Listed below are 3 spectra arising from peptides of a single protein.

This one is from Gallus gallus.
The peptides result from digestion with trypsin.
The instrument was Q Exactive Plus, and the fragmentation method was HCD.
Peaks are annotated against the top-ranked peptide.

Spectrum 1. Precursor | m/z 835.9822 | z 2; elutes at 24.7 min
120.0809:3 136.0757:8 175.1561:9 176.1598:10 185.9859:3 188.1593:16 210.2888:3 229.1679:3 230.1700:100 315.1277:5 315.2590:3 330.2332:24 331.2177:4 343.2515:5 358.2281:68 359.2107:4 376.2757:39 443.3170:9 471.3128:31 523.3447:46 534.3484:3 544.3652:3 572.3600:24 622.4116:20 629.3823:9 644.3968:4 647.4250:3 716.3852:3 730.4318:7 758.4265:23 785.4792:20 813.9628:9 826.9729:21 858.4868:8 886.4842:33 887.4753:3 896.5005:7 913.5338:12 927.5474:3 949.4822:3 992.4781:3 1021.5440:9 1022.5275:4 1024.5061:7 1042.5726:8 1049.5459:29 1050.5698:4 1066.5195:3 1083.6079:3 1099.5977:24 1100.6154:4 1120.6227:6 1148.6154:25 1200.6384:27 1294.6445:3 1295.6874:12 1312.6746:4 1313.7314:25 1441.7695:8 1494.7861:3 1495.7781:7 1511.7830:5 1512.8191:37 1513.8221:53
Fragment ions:
- imm. F, 120.0809
- imm. Y, 136.0757
- cleaved tag, 230.1700
- int GEQ, 315.1277
- a1, 330.2332
- b1, 358.2281
- y1, 376.2757
- a2, 443.3170
- b2, 471.3128
- y2, 523.3447
- a3, 544.3652
- b3, 572.3600
- y3, 622.4116
- b4, 629.3823
- a5, 730.4318
- b5, 758.4265
- y4, 785.4792
- p-H2O++, 826.9729
- a6, 858.4868
- b6, 886.4842
- y5-NH3, 896.5005
- y5, 913.5338
- y6, 1042.5726
- b7, 1049.5459
- y7, 1099.5977
- a8, 1120.6227
- b8, 1148.6154
- y8, 1200.6384
- b9, 1295.6874
- y9, 1313.7314
First choice: (tmt)-QLTGEQYVFK(tmt)
Reliability: firm, 99%
Other contenders: none close

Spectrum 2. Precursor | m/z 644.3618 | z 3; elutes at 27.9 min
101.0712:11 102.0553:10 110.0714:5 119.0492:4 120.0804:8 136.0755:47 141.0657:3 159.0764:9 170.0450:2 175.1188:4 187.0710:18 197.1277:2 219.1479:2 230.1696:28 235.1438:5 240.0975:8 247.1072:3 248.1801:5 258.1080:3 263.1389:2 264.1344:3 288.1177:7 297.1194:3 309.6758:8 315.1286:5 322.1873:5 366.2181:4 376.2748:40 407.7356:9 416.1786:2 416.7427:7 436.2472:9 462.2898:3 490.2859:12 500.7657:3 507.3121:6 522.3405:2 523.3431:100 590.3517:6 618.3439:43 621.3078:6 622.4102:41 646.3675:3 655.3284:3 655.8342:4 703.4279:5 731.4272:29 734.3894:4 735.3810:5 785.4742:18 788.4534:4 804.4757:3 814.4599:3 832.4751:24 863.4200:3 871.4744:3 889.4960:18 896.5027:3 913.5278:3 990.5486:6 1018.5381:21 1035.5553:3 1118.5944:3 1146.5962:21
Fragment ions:
- imm. Q, 101.0712
- imm. E, 102.0553
- imm. F, 120.0804
- imm. Y, 136.0755
- int TG-H2O, 141.0657
- int TG, 159.0764
- int GE, 187.0710
- cleaved tag, 230.1696
- int YV-CO, 235.1438
- int EQ-H2O, 240.0975
- int EQ, 258.1080
- int YV, 263.1389
- int TGE, 288.1177
- int GEQ-H2O, 297.1194
- int GEQ, 315.1286
- y1, 376.2748
- int TGEQ, 416.1786
- a2, 462.2898
- b2, 490.2859
- y2, 523.3431
- a3, 590.3517
- b3, 618.3439
- y3, 622.4102
- a4, 703.4279
- b4, 731.4272
- y4, 785.4742
- a5, 804.4757
- b5-H2O, 814.4599
- b5, 832.4751
- b6, 889.4960
- y5-NH3, 896.5027
- y5, 913.5278
- a7, 990.5486
- b7, 1018.5381
- a8, 1118.5944
- b8, 1146.5962
First choice: (tmt)-PYQLTGEQYVFK(tmt)
Reliability: firm, 99%
Other contenders: none close

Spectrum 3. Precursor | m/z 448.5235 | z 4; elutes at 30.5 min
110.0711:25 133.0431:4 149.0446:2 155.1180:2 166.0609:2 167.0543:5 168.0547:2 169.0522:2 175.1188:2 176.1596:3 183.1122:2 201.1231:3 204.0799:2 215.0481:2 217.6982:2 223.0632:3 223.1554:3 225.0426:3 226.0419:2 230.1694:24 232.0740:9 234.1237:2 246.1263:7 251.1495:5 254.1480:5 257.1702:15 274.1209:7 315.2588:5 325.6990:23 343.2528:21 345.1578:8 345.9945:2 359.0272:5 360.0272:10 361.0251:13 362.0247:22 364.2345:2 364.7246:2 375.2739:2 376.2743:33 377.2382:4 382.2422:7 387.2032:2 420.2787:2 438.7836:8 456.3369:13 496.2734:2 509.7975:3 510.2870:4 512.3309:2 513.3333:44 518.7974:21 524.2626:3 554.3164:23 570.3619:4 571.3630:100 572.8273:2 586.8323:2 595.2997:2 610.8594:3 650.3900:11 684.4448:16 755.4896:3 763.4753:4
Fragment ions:
- imm. H, 110.0711
- imm. C(cam), 133.0431
- int AC(cam)-CO, 204.0799
- int LH-CO, 223.1554
- cleaved tag, 230.1694
- int AC(cam), 232.0740
- int C(cam)L-CO, 246.1263
- int LH, 251.1495
- y2++, 257.1702
- int C(cam)L, 274.1209
- a1, 315.2588
- y3++, 325.6990
- b1, 343.2528
- int IAC(cam), 345.1578
- int LLH, 364.2345
- y1, 376.2743
- y4++, 382.2422
- int C(cam)LL, 387.2032
- y5++, 438.7836
- b2, 456.3369
- y6-NH3++, 510.2870
- y2, 513.3333
- y6++, 518.7974
- int C(cam)LLH, 524.2626
- y7++, 554.3164
- b3, 571.3630
- y8++, 610.8594
- y3, 650.3900
- b4, 684.4448
- b5, 755.4896
- y4, 763.4753
First choice: (tmt)-LLDIAC(cam)LLHHK(tmt)
Reliability: firm, 99%
Other contenders: none close

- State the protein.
  Cathepsin D (CTSD, Q05744).

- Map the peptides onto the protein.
  LLDIACLLHHK (111-121), PYQLTGEQYVFK (334-345), QLTGEQYVFK (336-345).

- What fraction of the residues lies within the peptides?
  The protein has 398 residues and they cover 23 of them (6%).